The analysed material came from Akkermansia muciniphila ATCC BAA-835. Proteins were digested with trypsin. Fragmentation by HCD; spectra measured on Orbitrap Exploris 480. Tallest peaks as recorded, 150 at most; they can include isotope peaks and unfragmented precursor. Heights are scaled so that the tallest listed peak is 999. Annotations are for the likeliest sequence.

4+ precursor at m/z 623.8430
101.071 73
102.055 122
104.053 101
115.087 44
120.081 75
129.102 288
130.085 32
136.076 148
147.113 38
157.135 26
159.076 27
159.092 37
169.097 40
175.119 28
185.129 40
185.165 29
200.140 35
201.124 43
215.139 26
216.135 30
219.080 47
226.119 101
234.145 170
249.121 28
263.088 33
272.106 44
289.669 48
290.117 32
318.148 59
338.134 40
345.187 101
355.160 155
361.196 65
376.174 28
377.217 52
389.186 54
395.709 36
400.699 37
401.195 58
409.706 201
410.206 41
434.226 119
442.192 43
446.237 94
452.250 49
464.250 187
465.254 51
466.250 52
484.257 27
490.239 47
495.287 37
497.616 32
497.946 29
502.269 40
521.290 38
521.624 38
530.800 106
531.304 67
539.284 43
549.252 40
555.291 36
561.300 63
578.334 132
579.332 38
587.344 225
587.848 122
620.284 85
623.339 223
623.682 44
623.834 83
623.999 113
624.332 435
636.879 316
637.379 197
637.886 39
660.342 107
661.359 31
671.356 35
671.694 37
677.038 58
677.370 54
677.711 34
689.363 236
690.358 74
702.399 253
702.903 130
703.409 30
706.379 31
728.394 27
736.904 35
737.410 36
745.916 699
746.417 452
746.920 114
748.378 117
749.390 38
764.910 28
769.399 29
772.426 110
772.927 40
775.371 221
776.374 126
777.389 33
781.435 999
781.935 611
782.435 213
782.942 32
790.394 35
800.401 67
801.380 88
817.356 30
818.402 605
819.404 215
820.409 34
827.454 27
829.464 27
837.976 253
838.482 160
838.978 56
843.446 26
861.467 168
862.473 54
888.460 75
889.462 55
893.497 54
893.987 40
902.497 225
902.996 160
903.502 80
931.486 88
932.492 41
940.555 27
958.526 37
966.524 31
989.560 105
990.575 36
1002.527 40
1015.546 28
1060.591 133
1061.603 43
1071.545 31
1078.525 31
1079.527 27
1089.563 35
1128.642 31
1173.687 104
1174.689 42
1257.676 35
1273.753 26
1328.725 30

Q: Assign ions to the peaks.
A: 147.113 y1+, 234.145 y2+, 434.226 y4+, 549.252 y5+, 620.284 y6+, 748.378 y7+, 861.467 y8+, 989.560 y9+, 495.287 y9++, 1060.591 y10+, 530.800 y10++, 1173.687 y11+, 587.344 y11++, 636.879 y12++, 702.399 y13++, 745.916 y14++, 497.616 y14+++, 781.435 y15++, 521.290 y15+++, 837.976 y16++, 902.497 y17++, 966.524 y18++, 677.038 y19+++, 377.217 b3+, 464.250 b4+, 561.300 b5+, 689.363 b6+, 345.187 b6++, 818.402 b7+, 409.706 b7++, 931.486 b8+, 466.250 b8++, 1002.527 b9+, 1089.563 b10+, 660.342 b12++, 129.102 y1-H2O+, 130.085 y1-NH3+, 216.135 y2-H2O+, 843.446 y8-H2O+, 578.334 y11-H2O++, 736.904 y14-H2O++, 737.410 y14-NH3++, 772.426 y15-H2O++, 829.464 y16-NH3++, 893.497 y17-H2O++, 893.987 y17-NH3++, 446.237 b4-H2O+, 671.356 b6-H2O+, 800.401 b7-H2O+, 801.380 b7-NH3+, 400.699 b7-H2O++, 401.195 b7-NH3++, 1071.545 b10-H2O+, 157.135 internal IA-CO, 159.076 internal AS, 185.129 internal IA, 200.140 internal AK, 219.080 internal SM, 226.119 internal PQ, 249.121 internal TF, 272.106 internal ASM-H2O, 290.117 internal ASM, 318.148 internal SMV, 355.160 internal PQE, 389.186 internal ASMV, 442.192 internal SPQE, 539.284 internal PQEIA, 101.071 immonium Q, 102.055 immonium E, 104.053 immonium M, 120.081 immonium F, 410.206 b7++ isotope, 465.254 b4+ isotope, 497.946 y14+++ isotope, 521.624 y15+++ isotope, 531.304 y10++ isotope, 587.848 y11++ isotope, 637.379 y12++ isotope, 637.886 y12++ 2nd isotope, 677.370 y19+++ isotope, 677.711 y19+++ 2nd isotope, 702.903 y13++ isotope, 703.409 y13++ 2nd isotope, 746.417 y14++ isotope, 746.920 y14++ 2nd isotope, 772.927 y15-H2O++ isotope, 781.935 y15++ isotope, 782.435 y15++ 2nd isotope, 782.942 y15++ 3rd isotope, 819.404 b7+ isotope, 820.409 b7+ 2nd isotope, 838.482 y16++ isotope, 838.978 y16++ 2nd isotope, 862.473 y8+ isotope, 902.996 y17++ isotope, 903.502 y17++ 2nd isotope, 932.492 b8+ isotope, 1061.603 y10+ isotope, 1174.689 y11+ isotope

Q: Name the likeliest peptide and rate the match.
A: KTFSPQEIASMVLAKLKADAESK (0.99)

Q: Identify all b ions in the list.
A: b3, b4, b5, b6, b7, b8, b9, b10 and b12.

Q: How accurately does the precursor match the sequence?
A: A theoretical m/z of 623.8412 puts the error at +2.9 ppm.

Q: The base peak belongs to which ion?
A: m/z 781.435 is labelled y15++, which refers to the last 15 residues (ASMVLAKLKADAESK), charge 2+.